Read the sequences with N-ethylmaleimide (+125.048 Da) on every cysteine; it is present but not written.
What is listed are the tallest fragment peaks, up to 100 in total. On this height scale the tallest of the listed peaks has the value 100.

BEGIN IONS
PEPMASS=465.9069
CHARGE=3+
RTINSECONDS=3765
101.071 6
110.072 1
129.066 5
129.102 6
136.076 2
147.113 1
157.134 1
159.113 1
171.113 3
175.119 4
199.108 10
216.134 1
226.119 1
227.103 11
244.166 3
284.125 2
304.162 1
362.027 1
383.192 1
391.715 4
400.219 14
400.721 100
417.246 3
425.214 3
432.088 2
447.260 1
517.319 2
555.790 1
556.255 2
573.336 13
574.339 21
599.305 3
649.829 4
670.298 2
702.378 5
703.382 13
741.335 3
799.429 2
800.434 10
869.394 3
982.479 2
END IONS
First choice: PTSKLQANMSYR [0.90]
Molecular formula: C59H98N18O19S; Intensity explained: 17%; Bonds covered: 10 of 11; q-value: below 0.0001; Protein match: Nuclear pore complex protein Nup160 homolog (Nup160, Q9VKJ3); Observed mass: 1394.699 Da; Residues the ladder does not order: S10-Y11
Fragment ions: 101.07 is Q immonium; 136.08 is Y immonium; 171.11 is a2; 175.12 is y1; 199.11 is b2; 425.21 is y3; 555.79 is y9 2+; 556.26 is y4; 599.31 is y10 2+; 649.83 is y11 2+; 670.30 is y5; 741.34 is y6; 869.39 is y7; 982.48 is y8

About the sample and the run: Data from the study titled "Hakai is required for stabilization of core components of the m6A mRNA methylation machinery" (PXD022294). The biological material was derived from Drosophila melanogaster. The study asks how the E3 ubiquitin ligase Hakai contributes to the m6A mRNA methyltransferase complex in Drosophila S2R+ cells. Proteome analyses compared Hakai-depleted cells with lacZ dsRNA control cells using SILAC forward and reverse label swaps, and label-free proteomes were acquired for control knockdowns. The digestion used trypsin. Setup: Q Exactive Plus, HCD.